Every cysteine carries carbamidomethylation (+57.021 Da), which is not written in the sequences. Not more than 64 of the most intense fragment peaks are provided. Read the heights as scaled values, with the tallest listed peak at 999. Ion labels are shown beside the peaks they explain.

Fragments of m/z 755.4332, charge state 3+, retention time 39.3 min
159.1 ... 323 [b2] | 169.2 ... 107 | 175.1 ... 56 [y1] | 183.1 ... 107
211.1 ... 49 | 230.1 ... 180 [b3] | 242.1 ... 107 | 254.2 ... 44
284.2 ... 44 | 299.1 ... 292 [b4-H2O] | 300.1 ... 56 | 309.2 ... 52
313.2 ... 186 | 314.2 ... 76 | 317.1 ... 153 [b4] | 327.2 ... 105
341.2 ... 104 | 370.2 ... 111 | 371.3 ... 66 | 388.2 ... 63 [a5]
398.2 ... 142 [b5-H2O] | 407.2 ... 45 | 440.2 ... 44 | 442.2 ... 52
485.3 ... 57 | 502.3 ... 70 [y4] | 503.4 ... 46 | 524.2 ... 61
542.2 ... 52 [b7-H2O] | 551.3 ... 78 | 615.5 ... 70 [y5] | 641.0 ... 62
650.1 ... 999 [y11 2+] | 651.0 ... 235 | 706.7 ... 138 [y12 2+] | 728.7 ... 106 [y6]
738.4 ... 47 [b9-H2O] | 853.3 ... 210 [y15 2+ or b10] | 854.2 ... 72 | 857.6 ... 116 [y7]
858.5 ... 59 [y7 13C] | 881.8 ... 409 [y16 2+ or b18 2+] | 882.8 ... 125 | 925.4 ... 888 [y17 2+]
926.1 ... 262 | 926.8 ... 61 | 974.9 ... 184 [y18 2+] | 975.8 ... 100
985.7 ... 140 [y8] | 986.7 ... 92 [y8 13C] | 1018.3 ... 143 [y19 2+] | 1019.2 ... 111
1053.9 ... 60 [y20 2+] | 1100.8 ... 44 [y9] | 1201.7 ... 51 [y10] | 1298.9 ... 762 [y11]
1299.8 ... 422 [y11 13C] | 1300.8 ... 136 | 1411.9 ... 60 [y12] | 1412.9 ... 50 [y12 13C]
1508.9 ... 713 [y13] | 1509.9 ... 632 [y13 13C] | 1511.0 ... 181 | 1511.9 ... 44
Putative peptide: TGASVSGPVPLPTDKEIITILR (very strong)
Chemical formula: C101H174N26O32 | Calculated monoisotopic mass: 2263.2787 Da | Error: -0.4 ppm | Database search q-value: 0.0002 | Residues the ladder does not order: T1-G2, S6-V9, T19-L21

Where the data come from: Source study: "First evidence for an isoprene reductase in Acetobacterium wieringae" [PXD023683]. Recorded for this sample: organism: enrichment culture (Acetobacterium wieringae and Comamonas sp.); material: cells; medium: H2/bicarbonate minimal medium; treatment: isoprene; time: 10 days. Digestion of the proteins employed trypsin. Instrument: Orbitrap Fusion Lumos, HCD. Expect fragment mass errors of up to 0.5 m/z.